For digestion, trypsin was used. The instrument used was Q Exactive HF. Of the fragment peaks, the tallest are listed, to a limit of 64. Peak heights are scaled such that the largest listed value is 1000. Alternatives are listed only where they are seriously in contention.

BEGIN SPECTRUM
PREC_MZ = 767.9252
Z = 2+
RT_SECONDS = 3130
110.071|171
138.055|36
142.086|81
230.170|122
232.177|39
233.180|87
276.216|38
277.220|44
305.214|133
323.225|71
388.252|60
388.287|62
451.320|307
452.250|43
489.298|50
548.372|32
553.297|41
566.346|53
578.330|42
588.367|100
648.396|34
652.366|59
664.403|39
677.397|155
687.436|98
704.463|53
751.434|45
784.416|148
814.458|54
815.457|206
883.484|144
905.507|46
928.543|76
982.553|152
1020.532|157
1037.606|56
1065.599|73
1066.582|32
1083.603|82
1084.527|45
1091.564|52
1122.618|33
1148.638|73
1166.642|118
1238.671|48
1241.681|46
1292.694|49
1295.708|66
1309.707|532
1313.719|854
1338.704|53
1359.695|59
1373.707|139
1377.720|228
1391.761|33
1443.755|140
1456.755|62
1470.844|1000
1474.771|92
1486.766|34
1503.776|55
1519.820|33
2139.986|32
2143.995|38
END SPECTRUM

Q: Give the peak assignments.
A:
y1: 451.320
y2: 566.346
y3: 784.416
y4: 883.484
y5: 982.553
y6: 1083.603
b1: 452.250
b2: 553.297
b3: 652.366
b4: 751.434
b6: 1084.527
y6-NH3: 1066.582
b2-CH4SO: 489.298
b3-CH4SO: 588.367
b4-CH4SO: 687.436
b5-CH4SO: 905.507
b6-CH4SO: 1020.532
tag ion: 305.214

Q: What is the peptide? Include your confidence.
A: {"[+304.2071]-M[+15.9949]TVVW[+31.9898]DK[+304.2071]": "probable"}